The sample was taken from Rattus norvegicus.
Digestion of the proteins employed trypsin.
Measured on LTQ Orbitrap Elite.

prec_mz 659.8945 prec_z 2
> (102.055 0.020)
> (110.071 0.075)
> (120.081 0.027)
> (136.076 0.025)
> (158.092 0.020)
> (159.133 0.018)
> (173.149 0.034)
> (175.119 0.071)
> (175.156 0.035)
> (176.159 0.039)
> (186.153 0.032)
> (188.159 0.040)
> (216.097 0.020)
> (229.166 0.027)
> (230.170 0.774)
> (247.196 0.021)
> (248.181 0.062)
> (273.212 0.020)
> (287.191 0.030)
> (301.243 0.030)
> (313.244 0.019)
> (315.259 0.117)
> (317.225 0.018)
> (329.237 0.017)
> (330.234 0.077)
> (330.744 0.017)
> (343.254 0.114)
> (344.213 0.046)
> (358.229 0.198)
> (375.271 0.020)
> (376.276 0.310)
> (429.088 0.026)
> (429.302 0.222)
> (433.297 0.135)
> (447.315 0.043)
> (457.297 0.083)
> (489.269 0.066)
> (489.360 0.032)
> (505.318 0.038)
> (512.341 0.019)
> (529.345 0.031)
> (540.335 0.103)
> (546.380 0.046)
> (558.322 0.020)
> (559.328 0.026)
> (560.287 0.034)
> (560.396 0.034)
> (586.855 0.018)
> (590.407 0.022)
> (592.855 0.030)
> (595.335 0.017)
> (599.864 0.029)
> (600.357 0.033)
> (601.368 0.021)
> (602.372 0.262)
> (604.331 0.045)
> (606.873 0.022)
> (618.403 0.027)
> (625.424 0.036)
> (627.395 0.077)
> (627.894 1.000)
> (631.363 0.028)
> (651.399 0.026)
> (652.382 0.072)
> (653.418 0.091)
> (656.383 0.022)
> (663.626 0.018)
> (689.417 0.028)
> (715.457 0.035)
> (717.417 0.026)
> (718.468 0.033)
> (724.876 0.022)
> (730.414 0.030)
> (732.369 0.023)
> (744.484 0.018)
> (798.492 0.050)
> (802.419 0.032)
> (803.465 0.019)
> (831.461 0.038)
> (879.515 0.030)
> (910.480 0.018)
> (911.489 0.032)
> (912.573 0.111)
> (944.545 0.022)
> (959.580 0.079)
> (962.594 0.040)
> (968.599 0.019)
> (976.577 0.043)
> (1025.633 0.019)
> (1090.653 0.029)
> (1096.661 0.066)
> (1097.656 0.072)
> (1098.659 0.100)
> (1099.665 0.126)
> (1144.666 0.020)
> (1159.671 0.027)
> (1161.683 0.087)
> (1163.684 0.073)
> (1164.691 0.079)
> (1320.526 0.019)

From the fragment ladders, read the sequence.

Precursor at m/z 659.8945 and 2+, hence neutral mass 1317.774 Da.

With water plus a proton (19.018) as the starting point, the y ladder from the C-terminus reads:
y1 376.276: +357.258 = K(+229.16)
y2 505.318: +129.042 = E
y3 602.372: +97.054 = P
y4 715.457: +113.085 = L/I
MH+ exceeds the last y ion by 603.32, corresponding to an unassigned stretch

From the N-terminus, the b series, with one proton (1.007) as its origin:
b1 287.191: +286.184 = G with the terminal +229.16
b2 344.213: +57.022 = G
b3 457.297: +113.084 = L/I
b4 604.331: +147.034 = M(+15.99)
b5 717.417: +113.086 = L/I
Interval from the last b ion to the full peptide (MH+ less H2O): 583.35 = an unassigned stretch

[+229.1629]-GGIM[+15.9949]LPEK[+229.1629], calculated mass 1317.773 Da, is the peptide that was matched. These steps cannot tell L from I.

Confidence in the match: 0.99
Fragment ions: 102.055 -> E immonium, 230.170 -> whole tag, 287.191 -> b1, 344.213 -> b2, 358.229 -> y4²⁺, 376.276 -> y1, 429.302 -> a3, 457.297 -> b3, 505.318 -> y2, 540.335 -> b4-CH4SO, 602.372 -> y3, 604.331 -> b4, 627.894 -> prec-CH4SO²⁺, 653.418 -> b5-CH4SO, 689.417 -> a5, 715.457 -> y4, 717.417 -> b5, 798.492 -> y5-CH4SO, 879.515 -> b7-CH4SO, 968.599 -> y7-CH4SO